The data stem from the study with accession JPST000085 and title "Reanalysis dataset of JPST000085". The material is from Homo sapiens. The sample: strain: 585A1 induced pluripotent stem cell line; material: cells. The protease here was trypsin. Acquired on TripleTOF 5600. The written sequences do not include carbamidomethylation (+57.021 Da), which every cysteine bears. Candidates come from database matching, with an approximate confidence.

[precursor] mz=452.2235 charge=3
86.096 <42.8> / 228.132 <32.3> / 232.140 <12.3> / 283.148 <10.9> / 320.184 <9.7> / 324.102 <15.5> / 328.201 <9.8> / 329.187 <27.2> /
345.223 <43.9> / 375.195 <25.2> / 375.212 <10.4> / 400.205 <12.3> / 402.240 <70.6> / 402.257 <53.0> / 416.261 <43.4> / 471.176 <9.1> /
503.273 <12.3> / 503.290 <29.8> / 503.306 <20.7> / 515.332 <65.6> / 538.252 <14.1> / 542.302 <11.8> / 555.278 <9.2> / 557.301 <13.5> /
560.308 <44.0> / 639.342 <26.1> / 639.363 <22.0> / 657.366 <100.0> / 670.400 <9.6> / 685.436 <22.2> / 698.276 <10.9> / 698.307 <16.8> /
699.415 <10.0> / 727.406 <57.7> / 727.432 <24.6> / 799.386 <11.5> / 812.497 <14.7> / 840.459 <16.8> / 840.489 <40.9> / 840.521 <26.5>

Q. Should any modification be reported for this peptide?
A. No, there is none to report.

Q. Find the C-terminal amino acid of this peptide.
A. R (arginine).

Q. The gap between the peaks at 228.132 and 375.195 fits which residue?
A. The separation is 147.063, consistent with phenylalanine (F) at residue mass 147.068.

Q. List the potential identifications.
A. INFYCPGSALGR
Conf.: 0.99
Alternative assignments: none close

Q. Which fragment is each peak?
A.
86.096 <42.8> imm. L/I / 228.132 <32.3> b2 / 232.140 <12.3> y2 / 283.148 <10.9> n/a / 320.184 <9.7> y7-H2O^2 / 324.102 <15.5> internal YC / 328.201 <9.8> y3-NH3 / 329.187 <27.2> y7^2 /
345.223 <43.9> y3 / 375.195 <25.2> b3 / 375.212 <10.4> n/a / 400.205 <12.3> y8-H2O^2 / 402.240 <70.6> n/a / 402.257 <53.0> n/a / 416.261 <43.4> y4 / 471.176 <9.1> n/a /
503.273 <12.3> n/a / 503.290 <29.8> y5 / 503.306 <20.7> n/a / 515.332 <65.6> n/a / 538.252 <14.1> n/a / 542.302 <11.8> y6-H2O / 555.278 <9.2> n/a / 557.301 <13.5> n/a /
560.308 <44.0> y6 / 639.342 <26.1> n/a / 639.363 <22.0> y7-H2O / 657.366 <100.0> y7 / 670.400 <9.6> n/a / 685.436 <22.2> n/a / 698.276 <10.9> n/a / 698.307 <16.8> b5 /
699.415 <10.0> n/a / 727.406 <57.7> n/a / 727.432 <24.6> n/a / 799.386 <11.5> y8-H2O / 812.497 <14.7> n/a / 840.459 <16.8> n/a / 840.489 <40.9> n/a / 840.521 <26.5> n/a

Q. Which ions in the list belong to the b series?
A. b2, b3 and b5.